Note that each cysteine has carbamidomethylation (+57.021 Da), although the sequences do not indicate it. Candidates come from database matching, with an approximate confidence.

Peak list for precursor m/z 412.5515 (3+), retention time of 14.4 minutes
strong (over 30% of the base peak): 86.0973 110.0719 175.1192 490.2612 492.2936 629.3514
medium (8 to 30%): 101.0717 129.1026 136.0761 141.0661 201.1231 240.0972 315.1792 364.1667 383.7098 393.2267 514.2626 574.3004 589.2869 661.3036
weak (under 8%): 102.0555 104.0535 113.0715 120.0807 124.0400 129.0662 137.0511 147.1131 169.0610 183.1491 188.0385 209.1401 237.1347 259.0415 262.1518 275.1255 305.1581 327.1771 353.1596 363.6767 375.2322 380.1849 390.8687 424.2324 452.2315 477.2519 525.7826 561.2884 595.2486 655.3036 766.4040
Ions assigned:
m/z 175.12: y1
m/z 393.23: y3
m/z 492.29: y4
m/z 629.35: y5
m/z 315.18: y5²⁺
m/z 766.40: y6
m/z 383.71: y6²⁺
m/z 490.26: y9²⁺
m/z 327.18: y9³⁺
m/z 525.78: y10²⁺
m/z 305.16: y2-NH3
m/z 169.06: b2-NH3
m/z 240.10: b3-NH3
m/z 353.16: b5-H2O
m/z 452.23: b6-H2O
m/z 589.29: b7-H2O
m/z 363.68: b8-H2O²⁺
m/z 364.17: b8-NH3²⁺
m/z 101.07: a1
m/z 129.07: int. GA
m/z 209.14: int. VH-CO
m/z 237.13: int. VH
m/z 275.13: int. HH
m/z 110.07: immonium H
m/z 120.08: immonium F
ID: QGAGGVHHVAFR
ID confidence: 99%
Could also be: none
PTMs: none
Formula: C54H82N20O14
Precursor error: +0.6 ppm
Cleavages seen: 7 of 11
Taxon: Paracoccus denitrificans

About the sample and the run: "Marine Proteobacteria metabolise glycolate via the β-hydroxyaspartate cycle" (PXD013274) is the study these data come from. Origin (species): Paracoccus denitrificans PD1222. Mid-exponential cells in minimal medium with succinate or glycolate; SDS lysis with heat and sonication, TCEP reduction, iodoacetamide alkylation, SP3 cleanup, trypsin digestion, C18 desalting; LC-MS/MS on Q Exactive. Conditions of this sample: strain: PD1222; material: cells; time: mid-exponential phase; extract: SDS lysate, tryptic peptides (SP3). Digestion: trypsin. What were the spectra measured on? Q Exactive.